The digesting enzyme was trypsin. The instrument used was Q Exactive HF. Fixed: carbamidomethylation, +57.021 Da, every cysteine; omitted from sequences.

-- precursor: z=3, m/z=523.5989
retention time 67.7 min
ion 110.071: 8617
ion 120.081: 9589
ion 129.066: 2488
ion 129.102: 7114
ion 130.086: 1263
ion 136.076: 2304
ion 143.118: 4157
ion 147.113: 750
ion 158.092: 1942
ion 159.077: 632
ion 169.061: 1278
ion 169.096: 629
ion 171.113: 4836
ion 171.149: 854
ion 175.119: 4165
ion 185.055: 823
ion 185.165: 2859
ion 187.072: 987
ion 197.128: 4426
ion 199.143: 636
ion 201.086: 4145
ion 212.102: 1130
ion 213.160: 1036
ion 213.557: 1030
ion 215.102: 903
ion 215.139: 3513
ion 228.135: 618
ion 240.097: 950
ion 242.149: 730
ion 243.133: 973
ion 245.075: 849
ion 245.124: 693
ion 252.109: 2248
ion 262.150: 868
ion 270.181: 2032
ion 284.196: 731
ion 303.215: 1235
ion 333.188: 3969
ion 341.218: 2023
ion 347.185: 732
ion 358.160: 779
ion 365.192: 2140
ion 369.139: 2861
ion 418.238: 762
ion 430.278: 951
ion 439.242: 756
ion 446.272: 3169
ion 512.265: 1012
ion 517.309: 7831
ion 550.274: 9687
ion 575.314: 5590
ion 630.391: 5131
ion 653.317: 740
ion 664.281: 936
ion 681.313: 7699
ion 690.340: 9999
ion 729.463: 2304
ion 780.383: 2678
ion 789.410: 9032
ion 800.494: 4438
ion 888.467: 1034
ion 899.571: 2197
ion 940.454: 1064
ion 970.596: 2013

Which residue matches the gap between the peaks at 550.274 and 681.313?
The separation is 131.039, consistent with methionine (M) at residue mass 131.040.

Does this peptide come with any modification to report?
Nope.

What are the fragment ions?
110.071 (H immonium); 143.118 (internal IG-CO); 158.092 (y1-NH3); 159.077 (internal AS); 171.113 (internal IG); 171.149 (internal VV-CO); 175.119 (y1); 199.143 (internal VV); 215.102 (internal VD); 215.139 (internal EL-CO); 228.135 (internal NI); 243.133 (internal EL); 245.075 (internal DE); 245.124 (y2-NH3); 252.109 (b2); 262.150 (y2); 333.188 (y3); 347.185 (b3-H2O); 358.160 (internal DEL); 365.192 (b3); 446.272 (y4); 550.274 (b5); 575.314 (y5); 653.317 (a6); 664.281 (b6-NH3); 681.313 (b6); 690.340 (y6); 780.383 (b7); 789.410 (y7)

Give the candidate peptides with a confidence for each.
HNIGQMVVDELASR
Probability correct: 99%
Another precursor seems to contribute: EGAEIVAVAVIVDRK, 3+, precursor 523.64. Ions: 147.113 (y1); 187.072 (b2); 303.215 (y2); 418.238 (y3); 517.309 (y4); 630.391 (y5); 729.463 (y6); 800.494 (y7); 899.571 (y8)